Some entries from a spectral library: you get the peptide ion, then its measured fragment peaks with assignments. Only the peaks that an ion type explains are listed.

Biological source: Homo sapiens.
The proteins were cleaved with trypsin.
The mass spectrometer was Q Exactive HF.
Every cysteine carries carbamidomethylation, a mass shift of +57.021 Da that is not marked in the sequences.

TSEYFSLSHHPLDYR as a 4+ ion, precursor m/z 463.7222
110.071 57 H immonium
120.081 80 F immonium
136.076 64 Y immonium
161.092 23 a2
171.077 15 b2-H2O
175.119 12 y1
189.087 34 b2
217.081 17 SE internal
225.099 18 SH internal
300.119 13 b3-H2O
326.171 8 PLD internal
332.177 9 y5++
338.183 100 y2
344.147 9 SHH-H2O internal
362.158 8 SHH internal
400.706 10 y6++
453.207 9 y3
512.752 10 y8++
612.810 17 y10++
663.347 73 y5
686.347 11 y11++
800.405 34 y6
Chance of being right: 99%

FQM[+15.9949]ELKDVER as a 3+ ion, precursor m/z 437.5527
112.087 6 R-NH3 immonium
120.081 100 F immonium
158.093 6 y1-NH3
175.119 31 y1
386.202 10 y3-NH3
403.233 9 y3
518.259 24 y4
573.782 8 y9-NH3++
646.354 12 y5
759.436 5 y6
Chance of being right: 99%